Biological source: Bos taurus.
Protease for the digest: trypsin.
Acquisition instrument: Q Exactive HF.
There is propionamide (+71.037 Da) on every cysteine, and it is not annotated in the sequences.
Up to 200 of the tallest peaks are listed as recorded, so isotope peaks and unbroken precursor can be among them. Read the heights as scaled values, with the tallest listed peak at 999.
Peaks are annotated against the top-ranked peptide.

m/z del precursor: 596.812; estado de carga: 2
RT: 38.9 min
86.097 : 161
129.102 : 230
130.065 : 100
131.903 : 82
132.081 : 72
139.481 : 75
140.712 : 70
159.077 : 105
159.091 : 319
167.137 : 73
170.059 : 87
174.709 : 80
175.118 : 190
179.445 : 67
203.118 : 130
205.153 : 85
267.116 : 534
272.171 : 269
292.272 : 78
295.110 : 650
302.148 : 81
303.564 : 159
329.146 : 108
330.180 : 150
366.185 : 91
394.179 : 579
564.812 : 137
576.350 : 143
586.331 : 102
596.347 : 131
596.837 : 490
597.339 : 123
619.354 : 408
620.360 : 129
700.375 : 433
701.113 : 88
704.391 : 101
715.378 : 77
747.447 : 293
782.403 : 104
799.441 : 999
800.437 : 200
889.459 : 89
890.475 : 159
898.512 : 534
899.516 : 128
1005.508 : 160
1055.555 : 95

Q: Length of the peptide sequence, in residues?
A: Residues: 10.

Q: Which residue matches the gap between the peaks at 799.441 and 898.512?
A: Delta = 99.071; match: valine (V) (residue mass 99.068).

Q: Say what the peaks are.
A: y1 (175.118), a2 (267.116), y2 (272.171), b2 (295.110), b3-CH4SO (330.180), a3 (366.185), b3 (394.179), prec-CH4SO²⁺ (564.812), y5 (586.331), y6 (700.375), y7 (799.441), y7+i (800.437), y8 (898.512), y8+i (899.516)

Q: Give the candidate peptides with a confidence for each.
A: M[Oxidation]FVVNTNVPR 99%

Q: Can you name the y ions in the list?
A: y1, y2, y5, y6, y7 and y8.

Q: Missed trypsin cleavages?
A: Count: 0.